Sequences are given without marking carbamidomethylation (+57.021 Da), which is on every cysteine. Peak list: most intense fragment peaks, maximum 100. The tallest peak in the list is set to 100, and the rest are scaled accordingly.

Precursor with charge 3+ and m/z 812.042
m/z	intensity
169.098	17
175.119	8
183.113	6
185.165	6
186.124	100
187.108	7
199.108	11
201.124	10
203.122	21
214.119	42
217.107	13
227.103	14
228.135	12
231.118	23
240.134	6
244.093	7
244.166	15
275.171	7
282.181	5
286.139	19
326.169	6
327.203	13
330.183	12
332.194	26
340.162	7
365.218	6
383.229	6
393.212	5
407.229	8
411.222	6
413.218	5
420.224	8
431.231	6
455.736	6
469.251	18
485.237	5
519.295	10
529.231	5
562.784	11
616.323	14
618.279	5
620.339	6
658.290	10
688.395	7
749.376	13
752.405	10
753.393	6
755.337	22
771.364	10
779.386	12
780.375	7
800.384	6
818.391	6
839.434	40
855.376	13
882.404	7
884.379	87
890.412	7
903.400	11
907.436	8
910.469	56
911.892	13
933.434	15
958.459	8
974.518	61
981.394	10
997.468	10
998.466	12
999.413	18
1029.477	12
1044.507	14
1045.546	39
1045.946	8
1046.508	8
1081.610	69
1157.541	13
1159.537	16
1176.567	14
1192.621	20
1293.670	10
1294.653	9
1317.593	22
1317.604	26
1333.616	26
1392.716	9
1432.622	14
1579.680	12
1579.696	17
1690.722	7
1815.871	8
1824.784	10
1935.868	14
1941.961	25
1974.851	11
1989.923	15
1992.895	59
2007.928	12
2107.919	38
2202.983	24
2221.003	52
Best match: NVLDGLNEFDGTDHQYFHGGAK
Estimated probability: 0.99
PTMs: none
Calculated mass: 2433.0986 Da
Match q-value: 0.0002
From protein: 1,4-alpha-glucan-branching enzyme (SMACR_04163, A0A8S8ZS78)
Organism: Sordaria macrospora
Stretches of unproven order: N1-V2, N7-E8, G11-T12, G20-K22
Peak identities:
m/z 186.124: a2+
m/z 1992.895: y18+
m/z 2221.003: y20+
m/z 214.119: b2+
m/z 2107.919: y19+
m/z 332.194: y4+
m/z 2202.983: y20-H2O+
m/z 755.337: b14-H2O++
m/z 1317.593: y12+
m/z 286.139: int(LDG)
m/z 469.251: y5+
m/z 1579.696: y14+
m/z 1159.537: y10+
m/z 1432.622: y13+
m/z 616.323: y6+
m/z 1044.507: y9+
m/z 1935.868: y17+
m/z 911.892: y16++
m/z 327.203: b3+
m/z 779.386: y7+
m/z 1974.851: y18-H2O+
m/z 201.124: y2-NH3+
m/z 907.436: y8+
m/z 1045.946: y19-NH3++
m/z 275.171: y3+
m/z 1690.722: y15-H2O+
m/z 890.412: y8-NH3+

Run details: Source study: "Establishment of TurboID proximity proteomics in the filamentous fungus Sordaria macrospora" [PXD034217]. Sample species: Sordaria macrospora. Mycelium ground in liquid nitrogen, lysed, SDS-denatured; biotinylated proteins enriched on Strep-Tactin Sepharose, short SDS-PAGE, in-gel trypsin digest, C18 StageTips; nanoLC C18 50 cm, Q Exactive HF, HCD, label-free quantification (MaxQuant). Recorded for this sample: material: mycelium; medium: Sordaria Westergaard's medium with 50 nM biotin and 40 mg/L arginine; time: 4 days growth; treatment: biotin boost 10 µM, 30 min; extract: biotin affinity purification (Strep-Tactin). Protein cleavage by trypsin. The instrument used was Q Exactive HF. Peaks come from MaxQuant's processed lists, in which most multiply charged fragments are given as 1+.